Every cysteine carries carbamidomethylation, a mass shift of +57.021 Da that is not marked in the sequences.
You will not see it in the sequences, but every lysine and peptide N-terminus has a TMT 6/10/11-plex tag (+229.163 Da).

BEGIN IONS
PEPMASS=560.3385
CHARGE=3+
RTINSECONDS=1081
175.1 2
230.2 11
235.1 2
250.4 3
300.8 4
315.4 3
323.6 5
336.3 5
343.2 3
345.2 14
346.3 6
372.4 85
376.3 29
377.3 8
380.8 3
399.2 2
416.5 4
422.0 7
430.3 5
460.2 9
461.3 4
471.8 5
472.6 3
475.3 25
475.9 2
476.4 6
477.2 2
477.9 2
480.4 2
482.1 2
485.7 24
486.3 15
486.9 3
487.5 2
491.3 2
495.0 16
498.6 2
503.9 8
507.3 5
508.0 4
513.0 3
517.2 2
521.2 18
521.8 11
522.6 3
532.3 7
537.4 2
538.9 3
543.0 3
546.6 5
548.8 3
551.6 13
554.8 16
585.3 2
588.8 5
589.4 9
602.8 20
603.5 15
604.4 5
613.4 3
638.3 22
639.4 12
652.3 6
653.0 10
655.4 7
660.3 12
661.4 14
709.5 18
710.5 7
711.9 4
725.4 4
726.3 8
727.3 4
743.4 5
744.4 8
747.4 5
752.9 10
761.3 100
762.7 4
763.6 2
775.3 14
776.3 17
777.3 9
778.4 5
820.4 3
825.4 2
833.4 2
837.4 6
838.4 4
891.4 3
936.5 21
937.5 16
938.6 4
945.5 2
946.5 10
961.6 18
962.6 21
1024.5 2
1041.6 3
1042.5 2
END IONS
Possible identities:
- LREDVQAYVK, 0.99
PTMs: only the fixed ones | Chemical formula: C70[13C]8H129N17[15N]2O21 | Monoisotopic mass: 1677.9820 Da | Protein: Dihydrolipoyllysine-residue acetyltransferase component of pyruvate dehydrogenase complex (aceF, P06959) | Location: 357-366 | Peptide ends: one end was not made by the enzyme | Residues whose order the peaks leave open: R2-D4
Peak labels: b4++ (372.4); y1 (376.3); y2 (475.3); b6++ (485.7); y3 (638.3); y6 (936.5); b8++ (602.8); b7++ (521.2); y4 (709.5); y6 iso1 (937.5); y3 iso1 (639.4); b4-NH3 (726.3); y1 iso1 (377.3); y4 iso1 (710.5); y5 (837.4); b4 (743.4); b4-NH3 iso1 (727.3); b7 (1041.6); b1 (343.2); b7 iso1 (1042.5)

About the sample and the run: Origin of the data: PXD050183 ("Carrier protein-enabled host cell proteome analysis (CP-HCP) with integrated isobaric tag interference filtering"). The sample under study is from Escherichia coli. Experimental condition: strain: DH5-alpha; material: cell lysate digest; medium: LB broth. The protein sample was treated with trypsin for digestion. Fragmentation by CID; spectra measured on Orbitrap Fusion. Expect fragment mass errors of up to 0.5 m/z.